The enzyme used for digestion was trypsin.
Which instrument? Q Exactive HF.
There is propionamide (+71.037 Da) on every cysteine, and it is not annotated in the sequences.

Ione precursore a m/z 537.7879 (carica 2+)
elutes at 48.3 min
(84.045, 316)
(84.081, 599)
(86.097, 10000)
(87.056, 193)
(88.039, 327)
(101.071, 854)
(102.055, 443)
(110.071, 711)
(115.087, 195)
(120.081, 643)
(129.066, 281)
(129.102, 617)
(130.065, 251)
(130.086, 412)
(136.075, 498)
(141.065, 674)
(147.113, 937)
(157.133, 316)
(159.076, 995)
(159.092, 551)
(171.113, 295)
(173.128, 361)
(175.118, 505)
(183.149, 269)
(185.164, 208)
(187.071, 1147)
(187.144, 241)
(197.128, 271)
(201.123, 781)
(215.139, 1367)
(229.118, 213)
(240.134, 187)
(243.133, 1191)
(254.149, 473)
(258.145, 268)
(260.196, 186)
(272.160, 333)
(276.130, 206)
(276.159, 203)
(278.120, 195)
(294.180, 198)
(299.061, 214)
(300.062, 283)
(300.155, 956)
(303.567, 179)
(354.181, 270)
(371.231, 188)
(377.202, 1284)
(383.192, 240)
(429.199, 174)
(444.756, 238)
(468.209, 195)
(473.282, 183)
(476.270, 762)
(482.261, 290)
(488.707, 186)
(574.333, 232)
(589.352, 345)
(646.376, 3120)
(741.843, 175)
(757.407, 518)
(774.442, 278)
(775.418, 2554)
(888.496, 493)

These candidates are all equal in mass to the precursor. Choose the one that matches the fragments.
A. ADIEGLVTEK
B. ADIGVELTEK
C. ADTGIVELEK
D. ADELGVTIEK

Which one? A, ADIEGLVTEK. For the b and y ions, the match counts are 12 for A, 8 for B, 5 for C and 8 for D.

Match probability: 99%
What each peak is: 86.097 (imm(L/I)) | 646.376 (y6) | 775.418 (y7) | 215.139 (int(IE-CO)) | 377.202 (y3) | 243.133 (int(IE)) | 187.071 (b2) | 159.076 (a2) | 300.155 (b3) | 147.113 (y1) | 201.123 (int(VT)) | 476.270 (y4) | 129.102 (y1-H2O) | 84.081 (imm(K-NH3)) | 757.407 (y7-H2O) | 888.496 (y8) | 102.055 (imm(E)) | 130.086 (y1-NH3) | 173.128 (int(VT-CO)) | 589.352 (y5) | 272.160 (a3) | 88.039 (imm(D)) | 84.045 (imm(E-H2O)) | 171.113 (int(GL)) | 258.145 (y2-H2O) | 444.756 (y8++) | 229.118 (int(DI)) | 276.159 (y2) | 468.209 (b5-H2O) | 371.231 (int(GLVT)) | 429.199 (b4)